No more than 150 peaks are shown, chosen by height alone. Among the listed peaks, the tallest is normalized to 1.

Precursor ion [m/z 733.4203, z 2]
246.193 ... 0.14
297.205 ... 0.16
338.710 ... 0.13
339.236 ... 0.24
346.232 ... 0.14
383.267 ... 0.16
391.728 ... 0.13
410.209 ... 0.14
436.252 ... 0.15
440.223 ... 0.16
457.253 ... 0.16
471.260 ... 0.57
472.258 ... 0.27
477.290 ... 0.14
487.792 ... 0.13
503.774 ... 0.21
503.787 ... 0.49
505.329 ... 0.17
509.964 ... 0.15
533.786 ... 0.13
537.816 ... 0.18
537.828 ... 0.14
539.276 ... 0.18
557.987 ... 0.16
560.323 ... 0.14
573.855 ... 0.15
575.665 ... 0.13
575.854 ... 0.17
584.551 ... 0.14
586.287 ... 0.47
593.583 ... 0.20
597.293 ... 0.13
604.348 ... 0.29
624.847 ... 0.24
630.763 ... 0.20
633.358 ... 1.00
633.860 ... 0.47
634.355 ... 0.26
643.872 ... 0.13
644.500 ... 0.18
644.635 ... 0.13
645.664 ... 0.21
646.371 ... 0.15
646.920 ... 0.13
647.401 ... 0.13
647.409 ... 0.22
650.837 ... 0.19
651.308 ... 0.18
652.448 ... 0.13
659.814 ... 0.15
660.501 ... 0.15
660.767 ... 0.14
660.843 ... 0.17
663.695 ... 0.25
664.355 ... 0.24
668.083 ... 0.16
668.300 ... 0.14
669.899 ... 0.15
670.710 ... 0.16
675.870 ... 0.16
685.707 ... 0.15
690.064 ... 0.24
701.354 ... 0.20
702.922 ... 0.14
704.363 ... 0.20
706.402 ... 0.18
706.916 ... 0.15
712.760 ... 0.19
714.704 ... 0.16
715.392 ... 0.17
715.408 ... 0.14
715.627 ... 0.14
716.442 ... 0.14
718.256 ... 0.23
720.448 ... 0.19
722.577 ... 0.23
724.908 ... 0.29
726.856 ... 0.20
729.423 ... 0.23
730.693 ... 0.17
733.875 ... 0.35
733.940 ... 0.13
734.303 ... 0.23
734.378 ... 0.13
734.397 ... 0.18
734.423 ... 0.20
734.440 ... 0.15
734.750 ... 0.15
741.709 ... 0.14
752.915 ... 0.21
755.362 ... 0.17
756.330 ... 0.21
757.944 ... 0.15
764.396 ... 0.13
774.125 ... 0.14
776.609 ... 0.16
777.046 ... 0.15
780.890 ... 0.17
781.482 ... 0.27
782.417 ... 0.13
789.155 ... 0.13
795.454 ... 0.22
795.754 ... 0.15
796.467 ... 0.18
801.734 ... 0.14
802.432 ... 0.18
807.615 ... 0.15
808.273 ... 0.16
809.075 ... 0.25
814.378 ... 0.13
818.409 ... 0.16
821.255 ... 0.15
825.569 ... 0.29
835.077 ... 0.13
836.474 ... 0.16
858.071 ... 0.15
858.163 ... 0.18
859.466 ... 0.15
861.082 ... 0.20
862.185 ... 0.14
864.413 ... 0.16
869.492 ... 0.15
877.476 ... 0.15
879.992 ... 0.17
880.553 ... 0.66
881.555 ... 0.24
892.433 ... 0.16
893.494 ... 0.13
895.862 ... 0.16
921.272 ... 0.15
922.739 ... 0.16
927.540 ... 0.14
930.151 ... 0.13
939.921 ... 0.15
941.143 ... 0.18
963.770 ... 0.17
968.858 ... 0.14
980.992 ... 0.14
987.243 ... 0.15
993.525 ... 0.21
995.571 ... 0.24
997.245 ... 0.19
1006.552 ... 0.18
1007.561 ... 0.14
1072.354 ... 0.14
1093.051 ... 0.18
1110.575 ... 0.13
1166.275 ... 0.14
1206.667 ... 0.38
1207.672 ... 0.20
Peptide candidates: {"LSPLKLEVDPNIQ": "90%"}
Precursor error: +4.9 ppm
Matched intensity: 19%
Bonds covered: 6 of 12
Stretches of unproven order: L1-S2, P3-L6, P10-N11, I12-Q13
Marked peaks:
mz,ion
633.36,y11 2+
880.55,b8
471.26,y4
633.86,y11 2+ 13C
586.29,y5
1206.67,b11
724.91,p-NH3 2+
781.48,b7
881.56,b8 13C
995.57,b9
624.85,y11-NH3 2+
1207.67,b11 13C
537.82,b10-H2O 2+
652.45,b6
814.38,y7

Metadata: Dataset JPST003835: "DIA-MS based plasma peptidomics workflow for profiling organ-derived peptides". Sample species: Mus musculus. Sample conditions: material: liver; extract: endogenous peptide extract. There was no protease digestion in this experiment. The experiment used timsTOF HT as its mass spectrometer.